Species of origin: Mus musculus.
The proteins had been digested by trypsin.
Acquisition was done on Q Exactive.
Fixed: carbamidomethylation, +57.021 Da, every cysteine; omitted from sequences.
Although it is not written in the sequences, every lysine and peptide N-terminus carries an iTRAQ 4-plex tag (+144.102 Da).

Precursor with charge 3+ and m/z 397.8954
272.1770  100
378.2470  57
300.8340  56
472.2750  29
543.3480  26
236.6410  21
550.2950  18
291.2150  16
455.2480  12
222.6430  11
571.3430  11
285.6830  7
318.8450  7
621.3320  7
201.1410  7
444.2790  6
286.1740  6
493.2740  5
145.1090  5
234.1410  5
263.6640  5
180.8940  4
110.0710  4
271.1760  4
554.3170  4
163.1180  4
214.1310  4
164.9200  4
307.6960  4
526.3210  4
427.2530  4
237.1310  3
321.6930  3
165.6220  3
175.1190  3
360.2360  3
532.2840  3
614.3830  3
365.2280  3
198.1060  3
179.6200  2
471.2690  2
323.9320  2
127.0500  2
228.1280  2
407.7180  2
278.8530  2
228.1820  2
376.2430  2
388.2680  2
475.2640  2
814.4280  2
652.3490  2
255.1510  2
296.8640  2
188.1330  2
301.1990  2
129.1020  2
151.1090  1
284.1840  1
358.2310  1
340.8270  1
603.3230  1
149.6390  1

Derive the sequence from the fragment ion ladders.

Precursor neutral mass is 1190.664 Da (m/z 397.8954, charge state 3+).

y series (read from the C-terminus; start 19.018, water plus a proton):
y1 291.2150: +272.1972 = K(+144.10)
y2 378.2470: +87.0320 = S
y3 493.2740: +115.0270 = D
y4 550.2950: +57.0210 = G
y5 621.3320: +71.0370 = A
From: last y ion; to: whole peptide (MH+); difference: 570.34 = unidentified residues

Stepping through the b ions from the N-terminus, beginning from a proton (1.007):
b2 358.2310: +357.2237 = a gap (could be G + R, or N + V, after taking off the terminal +144.10, in either order)
b3 472.2750: +114.0440 = N
b4 571.3430: +99.0680 = V
b(n) 814.4280: +243.0850 = a gap (could be D + Q, or E + N, or G + W, in either order)
Taking water and the last b ion from MH+ leaves 359.23 = a gap (could be K(+144.10) + S, in either order)

What the steps support is (357.2237 Da)NVAGDSK; they leave the rest open.

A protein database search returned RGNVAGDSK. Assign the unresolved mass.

(itraq4)-RG weighs 357.225, for the gap of 357.2237.
Total: 1190.661 Da calculated, 1190.664 Da from the precursor.

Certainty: very strong
Labelled peaks: 145.1090 cleaved tag | 151.1090 b1(2+) | 179.6200 b2(2+) | 228.1280 b3-NH3(2+) | 236.6410 b3(2+) | 286.1740 b4(2+) | 291.2150 y1 | 321.6930 b5(2+) | 358.2310 b2 | 360.2360 y2-H2O | 378.2470 y2 | 407.7180 b7(2+) | 444.2790 a3 | 455.2480 b3-NH3 | 472.2750 b3 | 475.2640 y3-H2O | 493.2740 y3 | 532.2840 y4-H2O | 543.3480 a4 | 550.2950 y4 | 554.3170 b4-NH3 | 571.3430 b4 | 603.3230 y5-H2O | 621.3320 y5 | 814.4280 b7